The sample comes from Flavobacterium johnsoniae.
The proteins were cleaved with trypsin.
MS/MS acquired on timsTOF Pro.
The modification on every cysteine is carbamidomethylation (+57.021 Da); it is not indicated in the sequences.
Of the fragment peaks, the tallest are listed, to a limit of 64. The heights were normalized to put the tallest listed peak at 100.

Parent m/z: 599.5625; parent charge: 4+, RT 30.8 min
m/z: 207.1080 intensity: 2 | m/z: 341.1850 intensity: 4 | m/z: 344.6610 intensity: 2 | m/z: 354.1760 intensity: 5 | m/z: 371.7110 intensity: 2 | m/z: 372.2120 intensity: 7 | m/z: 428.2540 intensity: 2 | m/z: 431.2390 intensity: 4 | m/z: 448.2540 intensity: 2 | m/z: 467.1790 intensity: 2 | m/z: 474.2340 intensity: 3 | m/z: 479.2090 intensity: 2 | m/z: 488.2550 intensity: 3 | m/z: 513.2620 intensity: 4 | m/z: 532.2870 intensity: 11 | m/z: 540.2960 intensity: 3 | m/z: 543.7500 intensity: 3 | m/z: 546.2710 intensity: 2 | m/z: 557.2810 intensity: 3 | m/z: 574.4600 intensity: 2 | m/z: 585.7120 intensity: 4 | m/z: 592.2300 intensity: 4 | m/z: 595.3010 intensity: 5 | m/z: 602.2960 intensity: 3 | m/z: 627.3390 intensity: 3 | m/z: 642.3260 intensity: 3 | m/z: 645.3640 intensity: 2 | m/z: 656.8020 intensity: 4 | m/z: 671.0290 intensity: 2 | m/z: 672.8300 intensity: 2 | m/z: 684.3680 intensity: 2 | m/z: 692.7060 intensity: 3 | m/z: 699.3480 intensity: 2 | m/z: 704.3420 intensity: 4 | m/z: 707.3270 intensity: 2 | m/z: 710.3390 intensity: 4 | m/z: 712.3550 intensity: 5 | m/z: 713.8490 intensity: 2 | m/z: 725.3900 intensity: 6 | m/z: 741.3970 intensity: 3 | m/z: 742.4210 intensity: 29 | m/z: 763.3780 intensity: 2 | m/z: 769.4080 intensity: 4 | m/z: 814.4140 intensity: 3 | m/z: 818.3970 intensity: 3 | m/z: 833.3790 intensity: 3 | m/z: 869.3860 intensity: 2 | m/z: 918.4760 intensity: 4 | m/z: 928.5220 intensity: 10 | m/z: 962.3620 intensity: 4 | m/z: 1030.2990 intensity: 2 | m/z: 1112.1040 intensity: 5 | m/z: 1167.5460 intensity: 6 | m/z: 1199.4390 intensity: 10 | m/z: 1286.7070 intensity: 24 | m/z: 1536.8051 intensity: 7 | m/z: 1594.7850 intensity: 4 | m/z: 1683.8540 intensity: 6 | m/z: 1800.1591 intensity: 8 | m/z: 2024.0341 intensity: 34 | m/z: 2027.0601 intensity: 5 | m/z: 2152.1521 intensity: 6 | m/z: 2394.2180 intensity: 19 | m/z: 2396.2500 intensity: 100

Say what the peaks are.
  431.2390 y3 +QQR
  532.2870 y4 +T
  645.3640 y5 +L
  742.4210 y6 +P
  371.7110 y6++
  1286.7070 y11
  725.3900 y12++ +Y
  1536.8051 y13 +S
  1683.8540 y14 +F
  2024.0341 y17 +PDK
  2152.1521 y18 +K
  1112.1040 y19++ +A
  712.3550 b7
  354.1760 b4-H2O
  546.2710 b10-H2O++
  818.3970 b15-H2O++
  684.3680 a7
  595.3010 parent-NH3++++
  341.1850 internal KPD

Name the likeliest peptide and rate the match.
1) GDAKPDKFSYSDLTKPLTQQR (0.99)

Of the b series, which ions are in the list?
b7.

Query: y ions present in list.
y3, y4, y5, y6, y11, y12, y13, y14, y17, y18 and y19.

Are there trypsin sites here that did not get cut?
No cut occurred after K7, so the count is 1.

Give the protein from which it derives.
tRNA uridine 5-carboxymethylaminomethyl modification enzyme MnmG (mnmG, A5FL86), residues 219 to 239.